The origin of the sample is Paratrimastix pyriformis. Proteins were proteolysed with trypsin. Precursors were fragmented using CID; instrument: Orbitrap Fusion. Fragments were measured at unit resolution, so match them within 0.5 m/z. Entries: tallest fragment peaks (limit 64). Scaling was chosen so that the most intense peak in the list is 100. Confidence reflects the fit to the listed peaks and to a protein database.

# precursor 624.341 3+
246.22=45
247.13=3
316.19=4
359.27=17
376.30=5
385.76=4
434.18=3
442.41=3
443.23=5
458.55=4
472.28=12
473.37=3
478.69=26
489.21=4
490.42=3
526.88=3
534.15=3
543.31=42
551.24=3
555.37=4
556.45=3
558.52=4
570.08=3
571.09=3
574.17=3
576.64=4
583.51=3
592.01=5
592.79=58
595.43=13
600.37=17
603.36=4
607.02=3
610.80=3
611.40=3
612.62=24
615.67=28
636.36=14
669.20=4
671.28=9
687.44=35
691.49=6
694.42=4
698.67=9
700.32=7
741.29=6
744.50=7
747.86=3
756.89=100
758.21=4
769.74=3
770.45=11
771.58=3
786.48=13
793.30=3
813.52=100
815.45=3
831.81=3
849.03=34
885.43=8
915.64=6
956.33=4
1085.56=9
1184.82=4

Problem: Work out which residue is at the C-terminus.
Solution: Arginine, R.

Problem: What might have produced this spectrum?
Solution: (tmt)-GTPADVDAEVSQLLAR
Confidence: 99%
Alternatives: n/a

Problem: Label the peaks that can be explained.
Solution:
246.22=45 [y2]
247.13=3 [?]
316.19=4 [?]
359.27=17 [y3]
376.30=5 [?]
385.76=4 [?]
434.18=3 [?]
442.41=3 [?]
443.23=5 [?]
458.55=4 [?]
472.28=12 [y4]
473.37=3 [y4 13C]
478.69=26 [b8++]
489.21=4 [?]
490.42=3 [?]
526.88=3 [?]
534.15=3 [?]
543.31=42 [b9++]
551.24=3 [y10++]
555.37=4 [?]
556.45=3 [?]
558.52=4 [?]
570.08=3 [?]
571.09=3 [?]
574.17=3 [?]
576.64=4 [?]
583.51=3 [?]
592.01=5 [?]
592.79=58 [b10++]
595.43=13 [?]
600.37=17 [y5]
603.36=4 [?]
607.02=3 [?]
610.80=3 [?]
611.40=3 [?]
612.62=24 [?]
615.67=28 [?]
636.36=14 [b11++]
669.20=4 [?]
671.28=9 [b5]
687.44=35 [y6]
691.49=6 [?]
694.42=4 [?]
698.67=9 [?]
700.32=7 [b12++]
741.29=6 [?]
744.50=7 [?]
747.86=3 [b13-H2O++]
756.89=100 [b13++]
758.21=4 [?]
769.74=3 [?]
770.45=11 [b6]
771.58=3 [b6 13C]
786.48=13 [y7]
793.30=3 [?]
813.52=100 [b14++]
815.45=3 [?]
831.81=3 [?]
849.03=34 [b15++]
885.43=8 [b7]
915.64=6 [y8]
956.33=4 [?]
1085.56=9 [b9]
1184.82=4 [?]

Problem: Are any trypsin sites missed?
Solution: No missed cleavages.

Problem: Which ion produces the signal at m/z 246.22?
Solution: The peak at m/z 246.22 is the ion y2, which here means the last 2 residues (AR), charge 1+.